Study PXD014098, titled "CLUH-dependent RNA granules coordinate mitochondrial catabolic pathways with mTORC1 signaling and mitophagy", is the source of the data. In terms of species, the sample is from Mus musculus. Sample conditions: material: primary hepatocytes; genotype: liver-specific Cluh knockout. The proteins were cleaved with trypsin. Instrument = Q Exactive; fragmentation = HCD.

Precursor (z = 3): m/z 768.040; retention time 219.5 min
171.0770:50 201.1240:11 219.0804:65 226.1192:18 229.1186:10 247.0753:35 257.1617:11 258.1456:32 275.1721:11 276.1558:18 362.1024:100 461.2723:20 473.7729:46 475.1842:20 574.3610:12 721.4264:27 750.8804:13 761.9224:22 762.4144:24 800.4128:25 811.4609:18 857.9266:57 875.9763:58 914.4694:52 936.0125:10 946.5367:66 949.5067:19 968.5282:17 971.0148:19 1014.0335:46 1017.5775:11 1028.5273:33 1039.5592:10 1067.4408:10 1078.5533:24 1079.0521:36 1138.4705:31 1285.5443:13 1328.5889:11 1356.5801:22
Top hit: DMDLIDVNEAFAPQFLSVQK with a sodium ion in place of a proton (+21.982 Da); the site is not settled 90%
Protein match: 3-ketoacyl-CoA thiolase, mitochondrial (Acaa2, Q8BWT1) | Taxon: Mus musculus | Neutral mass: 2301.098 Da
What each peak is:
  362.1024 b3
  946.5367 y8
  219.0804 a2
  857.9266 y15++
  914.4694 y16++
  473.7729 y8++
  247.0753 b2
  1028.5273 y18++
  258.1456 y2-NH3
  1138.4705 b10
  721.4264 y6
  800.4128 y14++
  1356.5801 b12
  475.1842 b4
  461.2723 y4
  971.0148 y17++
  226.1192 internal PQ
  1285.5443 b11
  750.8804 y13++
  574.3610 y5
  1328.5889 a12
  1017.5775 y9
  275.1721 y2
  201.1240 internal LS
  257.1617 y2-H2O
  229.1186 internal DL
  1067.4408 b9